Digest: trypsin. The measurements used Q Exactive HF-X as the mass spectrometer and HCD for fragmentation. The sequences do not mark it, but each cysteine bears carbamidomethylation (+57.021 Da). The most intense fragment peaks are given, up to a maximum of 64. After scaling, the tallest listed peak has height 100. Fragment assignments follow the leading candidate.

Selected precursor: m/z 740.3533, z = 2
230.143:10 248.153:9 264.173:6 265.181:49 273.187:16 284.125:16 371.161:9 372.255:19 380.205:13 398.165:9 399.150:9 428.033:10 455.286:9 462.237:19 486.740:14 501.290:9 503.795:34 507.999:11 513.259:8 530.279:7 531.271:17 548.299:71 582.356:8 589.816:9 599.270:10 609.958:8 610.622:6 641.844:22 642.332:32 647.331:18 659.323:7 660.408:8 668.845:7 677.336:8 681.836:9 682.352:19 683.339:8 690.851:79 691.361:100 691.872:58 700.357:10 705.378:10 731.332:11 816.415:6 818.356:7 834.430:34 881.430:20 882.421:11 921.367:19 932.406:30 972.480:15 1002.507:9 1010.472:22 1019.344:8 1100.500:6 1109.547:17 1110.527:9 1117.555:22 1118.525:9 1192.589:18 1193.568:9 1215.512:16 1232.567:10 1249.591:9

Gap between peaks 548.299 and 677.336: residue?
The two peaks differ by 129.037; this matches glutamate (E), residue mass 129.043.

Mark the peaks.
265.181 is y2 | 380.205 is y3 | 548.299 is y5 | 677.336 is y6 | 881.430 is y8 | 1010.472 is y9 | 1109.547 is y10 | 371.161 is b3 | 599.270 is b5 | 932.406 is b8 | 1100.500 is b10 | 1215.512 is b11 | 248.153 is y2-NH3 | 530.279 is y5-H2O | 531.271 is y5-NH3 | 659.323 is y6-H2O | 1192.589 is y11-H3PO4 | 1249.591 is y12-H3PO4 | 273.187 is b3-H3PO4 | 372.255 is b4-H3PO4 | 501.290 is b5-H3PO4 | 705.378 is b7-H3PO4 | 834.430 is b8-H3PO4 | 1002.507 is b10-H3PO4 | 1117.555 is b11-H3PO4 | 691.361 is precursor-H3PO4 2+ | 731.332 is precursor-H2O 2+ | 284.125 is internal PAD | 398.165 is internal PADN

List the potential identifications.
K[Label:2H(4)]GT[Phospho]VEGFEPADNK[Label:2H(4)] (almost certain)

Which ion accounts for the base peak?
The signal at m/z 691.361 corresponds to precursor-H3PO4 2+, namely the whole peptide after loss of phosphoric acid.

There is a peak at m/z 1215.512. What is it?
At m/z 1215.512: b11, corresponding to the first 11 residues (KGTVEGFEPAD), charge 1+.

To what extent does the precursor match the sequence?
By calculation the m/z is 740.3520, which means an error of +1.8 ppm.

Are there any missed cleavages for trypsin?
None present.